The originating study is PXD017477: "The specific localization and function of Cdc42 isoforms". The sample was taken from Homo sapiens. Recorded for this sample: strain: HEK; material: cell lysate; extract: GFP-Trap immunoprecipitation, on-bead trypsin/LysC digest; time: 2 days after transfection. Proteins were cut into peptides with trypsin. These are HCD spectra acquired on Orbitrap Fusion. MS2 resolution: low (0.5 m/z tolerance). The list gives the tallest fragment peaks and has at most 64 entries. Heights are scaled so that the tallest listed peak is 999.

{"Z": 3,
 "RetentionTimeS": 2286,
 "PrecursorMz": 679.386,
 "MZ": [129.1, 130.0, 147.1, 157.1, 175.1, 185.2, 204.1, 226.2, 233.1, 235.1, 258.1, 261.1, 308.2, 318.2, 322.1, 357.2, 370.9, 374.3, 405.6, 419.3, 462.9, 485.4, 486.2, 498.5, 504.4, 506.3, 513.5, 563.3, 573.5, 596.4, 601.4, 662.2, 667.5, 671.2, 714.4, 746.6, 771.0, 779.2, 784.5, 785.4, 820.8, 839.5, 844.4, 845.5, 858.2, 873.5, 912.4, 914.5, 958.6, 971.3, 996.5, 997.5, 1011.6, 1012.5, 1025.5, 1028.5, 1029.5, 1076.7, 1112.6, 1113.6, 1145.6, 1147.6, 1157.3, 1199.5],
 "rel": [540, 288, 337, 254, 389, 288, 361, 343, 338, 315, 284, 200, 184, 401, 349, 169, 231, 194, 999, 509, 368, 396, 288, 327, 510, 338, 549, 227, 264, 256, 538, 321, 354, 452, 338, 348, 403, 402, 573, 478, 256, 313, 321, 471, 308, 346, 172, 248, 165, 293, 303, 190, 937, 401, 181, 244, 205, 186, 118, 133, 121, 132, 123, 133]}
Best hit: LAHHLGAHSTPSILGIINGK
Reliability: 0.99
Not ruled out: none found
PTMs: none; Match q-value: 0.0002; Protein: DnaJ homolog subfamily C member 16 (DNAJC16, Q9Y2G8); Position in protein: 206-225; Precursor neutral mass: 2035.136 Da; Order not fixed by the main ion series: L1-A2, H4-H8, S12-I13
Marked peaks:
y1-H2O: 129.1
y1: 147.1
a2: 157.1
b2: 185.2
y2: 204.1
y3: 318.2
b3: 322.1
b8 2+: 419.3
b9 2+: 462.9
b15 3+: 498.5
y10 2+: 506.3
b10 2+: 513.5
b12-H2O 2+: 596.4
y6: 601.4
b13 2+: 662.2
y7: 714.4
y17 2+: 858.2
y9: 914.5
y10: 1011.6
y10 13C: 1012.5
b10: 1025.5
y11: 1112.6